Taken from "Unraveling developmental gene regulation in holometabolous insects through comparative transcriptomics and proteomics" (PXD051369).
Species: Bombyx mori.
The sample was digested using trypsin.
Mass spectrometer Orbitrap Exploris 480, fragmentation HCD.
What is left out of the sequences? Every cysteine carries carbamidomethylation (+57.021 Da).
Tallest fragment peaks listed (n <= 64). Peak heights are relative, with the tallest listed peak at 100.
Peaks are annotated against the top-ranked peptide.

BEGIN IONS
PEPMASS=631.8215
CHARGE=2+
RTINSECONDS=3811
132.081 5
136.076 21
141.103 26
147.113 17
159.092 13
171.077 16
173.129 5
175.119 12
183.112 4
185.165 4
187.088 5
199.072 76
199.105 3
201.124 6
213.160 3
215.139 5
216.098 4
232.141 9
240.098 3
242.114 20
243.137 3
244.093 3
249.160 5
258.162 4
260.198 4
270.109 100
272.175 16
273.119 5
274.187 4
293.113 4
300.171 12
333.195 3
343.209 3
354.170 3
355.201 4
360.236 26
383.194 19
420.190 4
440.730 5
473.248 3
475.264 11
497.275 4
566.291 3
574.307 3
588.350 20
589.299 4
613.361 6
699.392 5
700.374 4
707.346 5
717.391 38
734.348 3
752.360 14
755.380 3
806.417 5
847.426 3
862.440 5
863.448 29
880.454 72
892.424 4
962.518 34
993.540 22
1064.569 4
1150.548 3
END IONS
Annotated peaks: y1 +K at 147.113, y3 +GR at 360.236, y4 +D at 475.264, y5 +L at 588.350, y6 +E at 717.391, y7 +Y at 880.454, y7²⁺ at 440.730, y8 +L at 993.540, y8²⁺ at 497.275, y9 +A at 1064.569, b2 +(+26.02)-DG at 199.072, b3 +A at 270.109, b4 +L at 383.194, y3-NH3 at 343.209, y7-H2O at 862.440, a2 at 171.077, a3 at 242.114, a4 at 355.201, int(EL-CO) at 215.139, int(EL) at 243.137, int(YE) at 293.113, immonium Y at 136.076
Suggested sequence: (+26.02)-DGALYELDGRK, probability 0.85; alternatively none of these, probability 0.15
Modifications: an acetaldehyde adduct on the N-terminus; Calculated monoisotopic mass: 1261.6303 Da; Precursor error: -1.4 ppm; Share of listed intensity explained: 63%; Cleavages seen: 8 of 10; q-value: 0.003; Precursor neutral mass: 1261.628 Da; Residues the ladder does not order: D1-G2, G9-R10